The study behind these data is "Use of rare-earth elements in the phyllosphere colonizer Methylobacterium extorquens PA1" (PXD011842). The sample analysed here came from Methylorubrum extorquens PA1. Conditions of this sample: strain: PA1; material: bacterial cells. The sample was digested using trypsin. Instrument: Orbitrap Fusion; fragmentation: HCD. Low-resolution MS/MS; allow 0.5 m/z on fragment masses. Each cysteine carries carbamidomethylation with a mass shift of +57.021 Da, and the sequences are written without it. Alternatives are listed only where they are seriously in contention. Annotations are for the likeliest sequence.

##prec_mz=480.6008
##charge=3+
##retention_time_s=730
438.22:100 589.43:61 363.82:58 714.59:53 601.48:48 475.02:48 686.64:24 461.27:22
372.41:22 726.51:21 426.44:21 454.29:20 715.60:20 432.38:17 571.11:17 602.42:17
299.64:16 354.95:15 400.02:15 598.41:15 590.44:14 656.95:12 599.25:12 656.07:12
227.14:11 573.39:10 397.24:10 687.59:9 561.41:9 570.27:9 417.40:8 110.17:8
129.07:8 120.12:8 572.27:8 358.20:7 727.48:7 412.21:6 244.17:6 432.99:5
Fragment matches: 110.17 = imm(H), 120.12 = imm(F), 354.95 = y6-H2O^2, 363.82 = y6^2, 417.40 = y3, 454.29 = b4, 475.02 = prec-H2O^3, 589.43 = y5, 601.48 = b5, 602.42 = b5 13C, 714.59 = b6, 715.60 = b6 13C, 726.51 = y6, 727.48 = y6 13C
Assignment: SRPLFIHGDRNK
How sure: 0.99
Mods: none | Formula: C63H102N22O17 | Theoretical neutral mass: 1438.7793 Da | Error: +0.9 ppm | Matched intensity: 49% | Backbone bonds with an ion: 5 of 11 | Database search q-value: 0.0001 | Species: Methylorubrum extorquens | Precursor neutral mass: 1438.781 Da | Order not fixed by the main ion series: S1-L4, G8-D9, R10-K12